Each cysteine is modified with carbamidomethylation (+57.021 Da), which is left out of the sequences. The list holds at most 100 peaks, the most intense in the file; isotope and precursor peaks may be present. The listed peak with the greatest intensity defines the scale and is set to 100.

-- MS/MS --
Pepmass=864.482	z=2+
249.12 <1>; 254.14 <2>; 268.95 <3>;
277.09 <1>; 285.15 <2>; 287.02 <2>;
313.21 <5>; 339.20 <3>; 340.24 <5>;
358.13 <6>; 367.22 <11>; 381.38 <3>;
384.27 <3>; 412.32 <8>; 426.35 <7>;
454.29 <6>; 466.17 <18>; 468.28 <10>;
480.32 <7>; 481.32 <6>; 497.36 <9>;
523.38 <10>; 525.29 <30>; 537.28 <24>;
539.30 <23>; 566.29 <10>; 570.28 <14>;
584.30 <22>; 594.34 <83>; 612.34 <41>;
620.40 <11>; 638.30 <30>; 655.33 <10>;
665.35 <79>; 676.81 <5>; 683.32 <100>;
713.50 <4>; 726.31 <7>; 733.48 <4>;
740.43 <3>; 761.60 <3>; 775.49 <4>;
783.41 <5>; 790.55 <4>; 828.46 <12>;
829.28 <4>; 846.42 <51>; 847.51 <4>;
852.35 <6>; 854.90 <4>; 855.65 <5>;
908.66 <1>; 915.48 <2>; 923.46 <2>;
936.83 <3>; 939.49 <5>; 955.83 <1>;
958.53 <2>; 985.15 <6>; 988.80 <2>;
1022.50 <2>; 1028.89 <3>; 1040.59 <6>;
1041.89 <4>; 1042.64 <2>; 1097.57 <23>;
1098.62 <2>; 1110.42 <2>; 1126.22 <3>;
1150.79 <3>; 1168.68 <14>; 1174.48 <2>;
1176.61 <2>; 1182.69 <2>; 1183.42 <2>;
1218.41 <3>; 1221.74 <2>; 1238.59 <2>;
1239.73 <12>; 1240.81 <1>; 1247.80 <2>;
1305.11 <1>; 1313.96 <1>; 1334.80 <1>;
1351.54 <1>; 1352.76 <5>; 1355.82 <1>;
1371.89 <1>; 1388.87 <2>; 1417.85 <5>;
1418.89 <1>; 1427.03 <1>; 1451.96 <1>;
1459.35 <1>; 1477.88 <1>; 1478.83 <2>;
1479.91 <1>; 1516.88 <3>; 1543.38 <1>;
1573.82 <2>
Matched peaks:
- y9, 939.49
- y10 +T, 1040.59
- y11 +G, 1097.57
- y12 +A, 1168.68
- y13 +A, 1239.73
- y13++, 620.40
- y14 +I, 1352.76
- b11, 1176.61
- b12 +A, 1247.80
- b14 +GL, 1417.85
- b15 +V, 1516.88
- y12-H2O, 1150.79
- y13-H2O, 1221.74
- b3-H2O, 358.13
- a8, 761.60
- parent-H2O++, 855.65
- y11 isotope, 1098.62
- y13 isotope, 1240.81
- b14 isotope, 1418.89
ID: IYVIAAGTSYHAGLVGK(+8.01) (90%)
Molecular formula: C74[13C]6H126N18[15N]2O22 | Calculated mass: 1726.9498 Da | Share of listed intensity explained: 13% | Bonds covered: 10 of 16 | Measured neutral mass: 1726.949 Da | Residues the ladder does not order: I1-V3, S9-H11, G13-L14, G16-K17

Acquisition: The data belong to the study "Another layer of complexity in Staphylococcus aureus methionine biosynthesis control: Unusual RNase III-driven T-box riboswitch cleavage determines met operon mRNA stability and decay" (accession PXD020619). The sample was obtained from Staphylococcus aureus subsp. aureus str. Newman. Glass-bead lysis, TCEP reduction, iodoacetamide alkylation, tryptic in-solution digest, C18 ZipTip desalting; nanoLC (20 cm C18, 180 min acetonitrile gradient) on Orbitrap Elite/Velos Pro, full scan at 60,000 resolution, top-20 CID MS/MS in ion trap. Sample details: strain: Newman; material: cells; medium: chemically defined medium without methionine; treatment: methionine addition after methionine deprivation; dose: 10 mM methionine. The proteins were cleaved with trypsin. Fragment m/z values are accurate only to about 0.5.